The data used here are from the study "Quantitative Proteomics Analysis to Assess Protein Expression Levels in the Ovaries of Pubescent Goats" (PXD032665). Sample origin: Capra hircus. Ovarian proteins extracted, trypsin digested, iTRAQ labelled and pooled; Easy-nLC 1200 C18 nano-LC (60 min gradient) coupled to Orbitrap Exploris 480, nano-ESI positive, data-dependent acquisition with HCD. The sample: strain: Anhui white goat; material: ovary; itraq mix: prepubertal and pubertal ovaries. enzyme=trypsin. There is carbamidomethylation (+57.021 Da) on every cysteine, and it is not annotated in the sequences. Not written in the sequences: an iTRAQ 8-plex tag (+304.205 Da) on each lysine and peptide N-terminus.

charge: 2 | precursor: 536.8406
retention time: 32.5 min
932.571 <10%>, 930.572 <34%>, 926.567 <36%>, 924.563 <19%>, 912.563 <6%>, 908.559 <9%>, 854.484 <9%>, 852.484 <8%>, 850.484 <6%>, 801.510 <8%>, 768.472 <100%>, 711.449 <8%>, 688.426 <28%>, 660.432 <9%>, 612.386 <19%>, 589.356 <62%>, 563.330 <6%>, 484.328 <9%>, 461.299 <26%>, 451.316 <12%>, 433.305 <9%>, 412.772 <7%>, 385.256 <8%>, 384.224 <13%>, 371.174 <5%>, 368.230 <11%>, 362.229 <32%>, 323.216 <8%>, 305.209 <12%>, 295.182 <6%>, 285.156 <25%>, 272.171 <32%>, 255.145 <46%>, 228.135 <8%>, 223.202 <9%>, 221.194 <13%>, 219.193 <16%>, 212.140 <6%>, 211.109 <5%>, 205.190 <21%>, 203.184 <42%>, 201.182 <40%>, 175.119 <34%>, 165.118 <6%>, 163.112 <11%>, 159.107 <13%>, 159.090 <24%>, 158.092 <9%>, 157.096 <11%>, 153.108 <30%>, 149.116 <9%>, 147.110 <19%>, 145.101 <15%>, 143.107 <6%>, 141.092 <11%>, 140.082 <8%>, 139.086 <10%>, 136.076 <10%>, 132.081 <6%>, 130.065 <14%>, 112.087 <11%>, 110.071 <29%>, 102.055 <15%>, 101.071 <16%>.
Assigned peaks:
y1 +R	175.119
y2 +P	272.171
y3 +L	385.256
y4 +V	484.328
y5 +Q	612.386
y6 +V	711.449
b1 +G	362.229
b2 +V	461.299
b3 +Q	589.356
b4 +V	688.426
b5 +L	801.510
y1-NH3	158.092
y2-NH3	255.145
y3-NH3	368.230
a2	433.305
a4	660.432
imm. Q	101.071
imm. R-NH3	112.087
Proposed sequence: GVQVLPR
Probability correct: 99%
Modifications: only the fixed ones | Molecular formula: C41[13C]7H85N14[15N]O12 | Calculated monoisotopic mass: 1071.6707 Da | Mass error: -3.8 ppm | Share of listed intensity explained: 34% | Cleavages seen: 6 of 6 | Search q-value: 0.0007 | Neutral mass: 1071.667 Da